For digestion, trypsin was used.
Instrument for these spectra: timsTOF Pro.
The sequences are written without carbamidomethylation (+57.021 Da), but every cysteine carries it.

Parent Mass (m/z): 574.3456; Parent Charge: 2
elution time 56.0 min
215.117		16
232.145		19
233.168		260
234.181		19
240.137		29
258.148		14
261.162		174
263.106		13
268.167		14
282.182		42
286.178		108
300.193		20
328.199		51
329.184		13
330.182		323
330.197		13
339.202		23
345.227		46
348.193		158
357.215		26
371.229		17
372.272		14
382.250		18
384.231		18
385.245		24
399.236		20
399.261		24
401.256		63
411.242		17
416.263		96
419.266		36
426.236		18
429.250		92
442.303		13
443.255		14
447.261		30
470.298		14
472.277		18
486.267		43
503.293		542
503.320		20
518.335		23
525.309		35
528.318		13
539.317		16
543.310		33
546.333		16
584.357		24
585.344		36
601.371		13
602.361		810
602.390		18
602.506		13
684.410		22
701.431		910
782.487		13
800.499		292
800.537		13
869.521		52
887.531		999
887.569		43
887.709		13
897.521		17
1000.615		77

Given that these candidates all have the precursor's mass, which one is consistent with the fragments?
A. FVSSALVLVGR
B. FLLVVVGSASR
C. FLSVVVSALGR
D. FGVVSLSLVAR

Candidate C: FLSVVVSALGR. b and y ions with a match: 2 for A, 3 for B, 13 for C and 2 for D.

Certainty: 99%
Fragment ions:
887.531,y9
701.431,y7
602.361,y6
503.293,y5
330.182,b3-H2O
800.499,y8
233.168,a2
261.162,b2
348.193,b3
286.178,SVV internal
416.263,y4
429.250,b4-H2O
1000.615,y10
869.521,y9-H2O
328.199,y3-NH3
345.227,y3
486.267,y5-NH3
282.182,LSV-H2O internal
585.344,y6-NH3
419.266,a4
447.261,b4
240.137,VSA-H2O internal
357.215,VVSA internal
584.357,y6-H2O
399.261,LSVV internal
385.245,SVVV internal
518.335,a5
684.410,y7-NH3
300.193,LSV internal
399.236,y4-NH3
232.145,y2
371.229,VSAL internal
215.117,y2-NH3
546.333,b5
258.148,VSA internal
268.167,SVV-H2O internal
329.184,SALG internal
528.318,b5-H2O
782.487,y8-H2O